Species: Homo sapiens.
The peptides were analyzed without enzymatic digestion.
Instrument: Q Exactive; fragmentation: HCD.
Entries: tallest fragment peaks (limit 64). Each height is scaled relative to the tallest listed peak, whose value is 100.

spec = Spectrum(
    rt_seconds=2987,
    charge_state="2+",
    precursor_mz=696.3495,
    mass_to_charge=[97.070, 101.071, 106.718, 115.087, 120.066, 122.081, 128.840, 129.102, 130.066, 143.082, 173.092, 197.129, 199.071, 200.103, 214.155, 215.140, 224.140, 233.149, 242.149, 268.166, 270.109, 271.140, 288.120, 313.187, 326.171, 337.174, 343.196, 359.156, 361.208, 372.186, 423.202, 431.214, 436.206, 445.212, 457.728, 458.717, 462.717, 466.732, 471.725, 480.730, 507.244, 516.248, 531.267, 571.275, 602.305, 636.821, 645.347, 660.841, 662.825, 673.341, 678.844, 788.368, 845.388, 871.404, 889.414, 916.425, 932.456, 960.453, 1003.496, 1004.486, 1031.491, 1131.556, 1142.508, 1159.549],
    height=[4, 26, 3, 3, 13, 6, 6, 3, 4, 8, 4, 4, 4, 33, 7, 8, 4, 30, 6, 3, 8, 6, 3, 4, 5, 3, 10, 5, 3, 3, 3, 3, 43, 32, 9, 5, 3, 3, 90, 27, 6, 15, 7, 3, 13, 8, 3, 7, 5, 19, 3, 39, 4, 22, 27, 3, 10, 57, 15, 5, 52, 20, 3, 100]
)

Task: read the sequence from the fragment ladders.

For the precursor at m/z 696.3495 in charge state 2+, the neutral mass is 1390.684 Da.

The y ladder begins at 19.018 (water plus a proton) and is read from the C-terminus:
y1 120.066: +101.048 = T
y2 233.149: +113.083 = L/I
y3 361.208: +128.059 = Q
Delta mass, final y ion to intact peptide (MH+): 1030.48 = an unassigned stretch

For the b series, read from the N-terminus and start from a proton (1.007):
b(n) 531.267: +530.260 = an unassigned stretch
b(n) 602.305: +71.038 = A
b(n) 673.341: +71.036 = A
b(n) 788.368: +115.027 = D
b(n) 889.414: +101.046 = T
b(n) 960.453: +71.039 = A
b(n) 1031.491: +71.038 = A
b(n) 1159.549: +128.058 = Q
The whole peptide (MH+ - H2O) lies 214.13 above the last b ion, matching a gap (could be L/I + T, in either order)

Partial sequence: <gap 530.260>AADTAAQLT. L = Leu or Ile.

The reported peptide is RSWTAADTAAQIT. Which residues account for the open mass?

Gap 530.260 -> RSWT (530.260)
Total: 1390.684 Da calculated, 1390.684 Da from the precursor.

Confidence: 99%
Fragment assignments: 101.071 [Q immonium], 115.087 [internal AA-CO], 120.066 [y1+], 143.082 [internal AA], 173.092 [internal TA], 200.103 [internal AQ], 214.155 [internal QI-CO], 215.140 [y2-H2O+], 233.149 [y2+], 242.149 [internal QI], 270.109 [internal ADT-H2O], 271.140 [internal AAQ], 288.120 [internal ADT], 313.187 [internal AQI], 337.174 [b6++], 343.196 [y3-H2O+], 359.156 [internal TAAD], 361.208 [y3+], 372.186 [internal TAAQ], 436.206 [b8-H2O++], 445.212 [b8++], 471.725 [b9-H2O++], 480.730 [b9++], 507.244 [b10-H2O++], 516.248 [b10++], 531.267 [b4+], 571.275 [b11-H2O++], 602.305 [b5+], 636.821 [b12++], 645.347 [a6+], 673.341 [b6+], 788.368 [b7+], 871.404 [b8-H2O+], 889.414 [b8+], 932.456 [a9+], 960.453 [b9+], 1003.496 [a10+], 1031.491 [b10+], 1131.556 [a11+], 1159.549 [b11+]